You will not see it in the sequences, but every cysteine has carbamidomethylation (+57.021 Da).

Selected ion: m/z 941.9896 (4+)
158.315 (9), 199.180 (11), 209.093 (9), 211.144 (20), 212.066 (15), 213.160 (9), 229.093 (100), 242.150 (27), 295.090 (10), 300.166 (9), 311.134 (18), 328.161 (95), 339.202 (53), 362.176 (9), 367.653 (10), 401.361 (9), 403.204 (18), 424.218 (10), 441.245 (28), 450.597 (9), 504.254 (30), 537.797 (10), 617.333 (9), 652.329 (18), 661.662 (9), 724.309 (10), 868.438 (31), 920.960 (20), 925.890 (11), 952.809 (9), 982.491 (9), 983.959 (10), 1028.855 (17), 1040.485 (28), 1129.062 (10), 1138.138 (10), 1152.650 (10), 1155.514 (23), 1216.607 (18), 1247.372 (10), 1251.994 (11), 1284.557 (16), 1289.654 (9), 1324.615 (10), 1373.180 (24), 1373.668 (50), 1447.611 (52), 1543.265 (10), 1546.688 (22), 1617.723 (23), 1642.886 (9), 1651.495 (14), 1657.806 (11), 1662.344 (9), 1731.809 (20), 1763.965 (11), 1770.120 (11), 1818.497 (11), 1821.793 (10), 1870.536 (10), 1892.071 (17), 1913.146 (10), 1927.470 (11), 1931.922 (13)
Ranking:
1. NNVILQPLQPDTPYKITVIAVYEDGDGGHLTGNGR 90%
PTMs: none | Chemical formula: C166H262N46O54 | Monoisotopic mass: 3763.9170 Da | Precursor error: +3.3 ppm | Share of listed intensity explained: 60% | Backbone bonds with an ion: 15 of 34 | Species: Homo sapiens | Measured neutral mass: 3763.929 Da
Matched peaks:
  211.14 PL internal
  212.07 b2-NH3
  213.16 VI internal
  229.09 b2
  242.15 LQ internal
  300.17 a3
  311.13 b3-NH3
  328.16 b3
  339.20 LQP internal
  403.20 y4
  424.22 b4-NH3
  441.25 b4
  504.25 y5
  617.33 y6
  652.33 PLQPDT internal
  724.31 y14(2+)
  868.44 y9
  1040.49 y11
  1155.51 y12
  1216.61 y23(2+)
  1284.56 y13
  1373.18 y26(2+)
  1447.61 y14
  1546.69 y15
  1617.72 y16

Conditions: In terms of species, the sample is from Homo sapiens. Sample conditions: clinical group: histologically normal; time: adult; material: testis; extract: SDS-PAGE gel protein fractionation; method: gel fractionation, LTQ Orbitrap Elite; fraction: 03. Proteins were subjected to digestion with trypsin. Fragmentation | HCD.